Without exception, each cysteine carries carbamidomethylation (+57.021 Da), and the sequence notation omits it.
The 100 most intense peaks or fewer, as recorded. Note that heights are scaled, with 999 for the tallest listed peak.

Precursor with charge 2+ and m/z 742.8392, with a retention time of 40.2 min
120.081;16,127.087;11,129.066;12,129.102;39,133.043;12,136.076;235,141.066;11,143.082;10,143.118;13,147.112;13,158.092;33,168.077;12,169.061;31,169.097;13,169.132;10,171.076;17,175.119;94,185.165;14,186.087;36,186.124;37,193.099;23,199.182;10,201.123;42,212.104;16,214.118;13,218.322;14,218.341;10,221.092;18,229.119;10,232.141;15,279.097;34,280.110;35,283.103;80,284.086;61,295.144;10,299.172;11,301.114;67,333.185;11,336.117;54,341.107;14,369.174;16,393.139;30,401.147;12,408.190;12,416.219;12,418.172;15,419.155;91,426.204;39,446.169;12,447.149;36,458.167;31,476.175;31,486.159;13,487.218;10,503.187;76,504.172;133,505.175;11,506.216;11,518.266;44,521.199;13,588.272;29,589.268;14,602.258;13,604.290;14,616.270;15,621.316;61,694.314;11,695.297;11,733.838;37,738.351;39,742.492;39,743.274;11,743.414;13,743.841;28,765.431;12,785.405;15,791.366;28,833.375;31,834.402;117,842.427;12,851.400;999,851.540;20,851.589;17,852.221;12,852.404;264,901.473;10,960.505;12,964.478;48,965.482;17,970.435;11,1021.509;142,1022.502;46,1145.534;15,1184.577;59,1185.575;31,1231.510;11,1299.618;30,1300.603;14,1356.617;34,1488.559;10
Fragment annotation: y1 175.119, y2 232.141, y3 333.185, y5 518.266, y7 738.351, y8 851.400, y8²⁺ 426.204, y9 964.478, y10 1021.509, y11 1184.577, y13 1356.617, b2 186.087, b3 301.114, b5 521.199, b2-H2O 168.077, b2-NH3 169.061, b3-H2O 283.103, b3-NH3 284.086, b4-H2O 446.169, b4-NH3 447.149, b5-H2O 503.187, b5-NH3 504.172, b6-H2O 616.270, a2 158.092, parent-H2O²⁺ 733.838, int P(+15.99)G-CO 143.082, int P(+15.99)G 171.076, int YG-CO 193.099, int YG 221.092, int DY 279.097, int GDY 336.117, int GDYG 393.139, imm. Y 136.076, b5-NH3 isotope 505.175, y9 isotope 965.482, y11 isotope 1185.575
Peptide: QGDYGIP(+15.99)GYGQTGR
P(correct): 90%
Next best: none
Molecular formula: C63H93N19O23; Error: -3.6 ppm; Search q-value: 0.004; Species: Mus musculus; Order not shown by the fragments: G8-Y9, G10-Q11

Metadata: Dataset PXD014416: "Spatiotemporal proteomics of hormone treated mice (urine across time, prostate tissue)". Species sampled: Mus musculus. Sample conditions: material: prostate; treatment: untreated; time: 8 weeks. Digest: trypsin. Instrument = Q Exactive; fragmentation = HCD.